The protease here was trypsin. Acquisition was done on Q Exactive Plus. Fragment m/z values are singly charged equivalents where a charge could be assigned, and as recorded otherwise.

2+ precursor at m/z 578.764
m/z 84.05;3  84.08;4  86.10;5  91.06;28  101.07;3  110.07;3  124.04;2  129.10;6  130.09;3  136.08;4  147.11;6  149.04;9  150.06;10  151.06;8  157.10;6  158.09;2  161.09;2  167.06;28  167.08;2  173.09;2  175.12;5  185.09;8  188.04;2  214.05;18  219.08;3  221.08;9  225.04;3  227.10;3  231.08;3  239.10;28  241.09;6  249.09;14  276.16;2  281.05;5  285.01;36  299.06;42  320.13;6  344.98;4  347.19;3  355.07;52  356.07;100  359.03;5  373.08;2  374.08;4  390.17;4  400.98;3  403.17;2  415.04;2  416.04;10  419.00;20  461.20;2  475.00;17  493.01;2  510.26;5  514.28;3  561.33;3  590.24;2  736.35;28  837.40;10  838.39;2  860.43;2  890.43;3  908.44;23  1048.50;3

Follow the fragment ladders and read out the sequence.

Precursor m/z 578.764, charge 2+, neutral mass 1155.513 Da.

The y series goes from the C-terminus, and its starting value is water plus a proton (19.018):
y1 147.11: +128.09 = K
y2 276.16: +129.05 = E
y3 347.19: +71.03 = A
y4 510.26: +163.07 = Y
y6 736.35: +226.09 = a gap, perhaps E + P
y7 837.40: +101.05 = T
y8 908.44: +71.04 = A
From the end of the y ladder to the whole peptide (MH+): 248.08 = a gap, perhaps M(+15.99) + T

Starting from a proton (1.007), the b series reads from the N-terminus:
b2 249.09: +248.08 = a gap, perhaps M(+15.99) + T
b3 320.13: +71.04 = A

From these steps alone: (248.08 Da)AT(226.09 Da)YAEK.

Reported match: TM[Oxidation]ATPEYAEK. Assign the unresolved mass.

Gap 248.08 -> TM[Oxidation] (248.083)
Gap 226.09 -> PE (226.095)
Its calculated mass is 1155.512 Da, and the precursor gives 1155.513.

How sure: 0.99
Marked peaks:
147.11 y1
276.16 y2
347.19 y3
510.26 y4
736.35 y6
837.40 y7
908.44 y8
249.09 b2
320.13 b3
129.10 y1-H2O
130.09 y1-NH3
890.43 y8-H2O
185.09 b2-CH4SO
231.08 b2-H2O
403.17 b4-H2O
84.05 imm. E-H2O
84.08 imm. K-NH3
136.08 imm. Y